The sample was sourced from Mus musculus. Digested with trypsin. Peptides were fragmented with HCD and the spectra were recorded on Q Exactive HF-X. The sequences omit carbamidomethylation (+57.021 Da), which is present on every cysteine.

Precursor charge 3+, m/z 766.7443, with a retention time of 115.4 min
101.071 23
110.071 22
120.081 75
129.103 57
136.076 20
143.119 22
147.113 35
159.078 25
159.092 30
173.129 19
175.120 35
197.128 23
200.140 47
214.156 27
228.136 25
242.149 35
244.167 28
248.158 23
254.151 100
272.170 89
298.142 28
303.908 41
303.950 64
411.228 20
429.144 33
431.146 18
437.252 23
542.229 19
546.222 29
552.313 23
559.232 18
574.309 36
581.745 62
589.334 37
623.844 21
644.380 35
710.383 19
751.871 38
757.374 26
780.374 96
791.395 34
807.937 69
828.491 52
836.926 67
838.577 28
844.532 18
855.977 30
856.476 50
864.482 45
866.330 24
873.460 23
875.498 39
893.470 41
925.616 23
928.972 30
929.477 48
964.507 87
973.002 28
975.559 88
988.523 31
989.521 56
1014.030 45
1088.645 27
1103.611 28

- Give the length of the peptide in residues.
  The peptide is 23 residues long.

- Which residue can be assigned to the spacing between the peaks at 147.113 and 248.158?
  The gap amounts to 101.045; the matching residue is threonine (T) at residue mass 101.048.

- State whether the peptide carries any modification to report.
  Nope.

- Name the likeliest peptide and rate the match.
  GTIVAALLGWTSHSISDGNGLTK
Certainty: 99%

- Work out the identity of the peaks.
  H immonium at 110.071, y(1)-18 at 129.103, y(1) at 147.113, b(2) at 159.078, W immonium at 159.092, internal VAA at 242.149, a(3) at 244.167, y(2) at 248.158, b(3)-18 at 254.151, y(6) at 589.334, y(14)^2+ at 751.871, y(15)^2+ at 780.374, y(8) at 791.395, y(16)^2+ at 836.926, y(17)^2+ at 893.470, y(18)^2+ at 928.972, y(18)^2+ isotope at 929.477, y(19)^2+ at 964.507, y(20)^2+ at 1014.030

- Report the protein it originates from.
  Prostaglandin reductase 1 (Ptgr1, Q91YR9), residues 82 to 104.